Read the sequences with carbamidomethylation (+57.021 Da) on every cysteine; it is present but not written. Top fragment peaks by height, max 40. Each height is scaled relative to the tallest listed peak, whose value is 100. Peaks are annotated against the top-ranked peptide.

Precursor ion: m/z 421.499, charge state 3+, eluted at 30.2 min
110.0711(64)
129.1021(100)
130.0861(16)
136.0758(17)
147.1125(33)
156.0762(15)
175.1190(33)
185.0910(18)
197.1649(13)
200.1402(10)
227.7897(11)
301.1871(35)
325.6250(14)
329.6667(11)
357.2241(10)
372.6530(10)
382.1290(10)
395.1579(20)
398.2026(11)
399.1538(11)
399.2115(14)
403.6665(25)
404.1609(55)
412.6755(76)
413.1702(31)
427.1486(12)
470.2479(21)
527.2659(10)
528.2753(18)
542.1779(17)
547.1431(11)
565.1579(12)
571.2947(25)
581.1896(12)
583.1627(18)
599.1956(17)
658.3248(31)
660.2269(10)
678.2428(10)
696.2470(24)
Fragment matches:
110.0711 imm(H)
129.1021 y1-H2O
130.0861 y1-NH3
147.1125 y1
200.1402 a2
Putative IDs:
* NLNDDSCHCK (0.60)

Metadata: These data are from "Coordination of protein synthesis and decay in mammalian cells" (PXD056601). Source organism: Mus musculus. Digestion: trypsin. Mass spectrometer Orbitrap Exploris 480, fragmentation HCD.